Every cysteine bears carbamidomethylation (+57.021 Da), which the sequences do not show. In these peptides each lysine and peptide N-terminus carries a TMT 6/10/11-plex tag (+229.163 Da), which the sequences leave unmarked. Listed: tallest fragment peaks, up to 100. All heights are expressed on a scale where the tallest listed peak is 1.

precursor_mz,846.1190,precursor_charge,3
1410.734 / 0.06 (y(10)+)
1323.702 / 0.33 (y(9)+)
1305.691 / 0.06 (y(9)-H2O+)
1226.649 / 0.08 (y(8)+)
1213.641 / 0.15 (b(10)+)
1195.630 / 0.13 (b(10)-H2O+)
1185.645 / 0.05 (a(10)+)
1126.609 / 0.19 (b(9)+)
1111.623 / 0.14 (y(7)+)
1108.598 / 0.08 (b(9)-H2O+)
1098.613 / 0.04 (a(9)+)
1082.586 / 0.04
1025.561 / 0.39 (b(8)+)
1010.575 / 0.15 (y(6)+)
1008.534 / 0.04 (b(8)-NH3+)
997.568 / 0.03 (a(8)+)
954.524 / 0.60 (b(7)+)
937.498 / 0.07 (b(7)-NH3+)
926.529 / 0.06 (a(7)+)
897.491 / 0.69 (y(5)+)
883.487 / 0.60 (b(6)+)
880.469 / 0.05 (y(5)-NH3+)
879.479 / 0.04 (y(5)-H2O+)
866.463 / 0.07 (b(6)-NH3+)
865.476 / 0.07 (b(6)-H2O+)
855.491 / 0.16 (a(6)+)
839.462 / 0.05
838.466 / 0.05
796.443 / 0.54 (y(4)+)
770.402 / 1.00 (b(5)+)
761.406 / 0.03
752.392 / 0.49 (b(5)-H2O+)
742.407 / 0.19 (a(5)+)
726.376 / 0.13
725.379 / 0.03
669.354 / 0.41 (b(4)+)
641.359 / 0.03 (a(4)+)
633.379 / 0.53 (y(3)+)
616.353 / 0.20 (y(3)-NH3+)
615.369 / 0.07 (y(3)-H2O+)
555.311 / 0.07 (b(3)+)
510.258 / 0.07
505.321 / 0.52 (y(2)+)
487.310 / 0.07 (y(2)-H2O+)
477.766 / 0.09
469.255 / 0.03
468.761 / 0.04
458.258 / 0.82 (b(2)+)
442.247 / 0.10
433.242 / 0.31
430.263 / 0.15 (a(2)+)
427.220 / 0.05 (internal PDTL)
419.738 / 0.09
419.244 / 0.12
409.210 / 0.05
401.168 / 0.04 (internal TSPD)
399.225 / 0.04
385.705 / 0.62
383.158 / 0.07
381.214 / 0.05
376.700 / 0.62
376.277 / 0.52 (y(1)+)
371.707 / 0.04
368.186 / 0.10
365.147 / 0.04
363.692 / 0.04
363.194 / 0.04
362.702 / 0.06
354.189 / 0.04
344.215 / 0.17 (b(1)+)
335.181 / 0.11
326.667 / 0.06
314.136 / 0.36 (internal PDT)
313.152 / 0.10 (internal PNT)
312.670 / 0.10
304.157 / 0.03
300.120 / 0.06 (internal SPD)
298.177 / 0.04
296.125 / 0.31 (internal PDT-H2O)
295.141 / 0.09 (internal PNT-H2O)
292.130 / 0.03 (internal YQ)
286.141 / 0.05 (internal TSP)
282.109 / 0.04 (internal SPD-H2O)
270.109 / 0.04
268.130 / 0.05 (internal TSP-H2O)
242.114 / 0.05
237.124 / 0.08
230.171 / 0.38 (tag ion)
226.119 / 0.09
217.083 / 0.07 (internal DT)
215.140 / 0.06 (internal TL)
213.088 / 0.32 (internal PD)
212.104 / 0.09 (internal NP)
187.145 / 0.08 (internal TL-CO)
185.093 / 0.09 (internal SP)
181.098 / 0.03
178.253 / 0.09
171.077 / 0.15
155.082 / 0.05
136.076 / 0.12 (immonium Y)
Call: NNPNTLAATSPDTLTYQEK - very high, 99%
Molecular formula: C104[13C]8H180N26[15N]2O38 | Mass error: +5.1 ppm | Backbone bonds with an ion: 18 of 18 | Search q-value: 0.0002 | Protein match: Putative cell wall binding repeat 2-containing protein (Dhaf_4506, B8FWK9) | Protein positions: 168-186 | Species: Desulfitobacterium hafniense | Precursor neutral mass: 2535.335 Da | Residues whose order the peaks leave open: none

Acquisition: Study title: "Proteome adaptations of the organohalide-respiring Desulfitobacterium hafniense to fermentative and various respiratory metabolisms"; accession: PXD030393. organism=Desulfitobacterium hafniense DCB-2. Protease: trypsin. Recorded with HCD fragmentation (instrument: Orbitrap Fusion Lumos).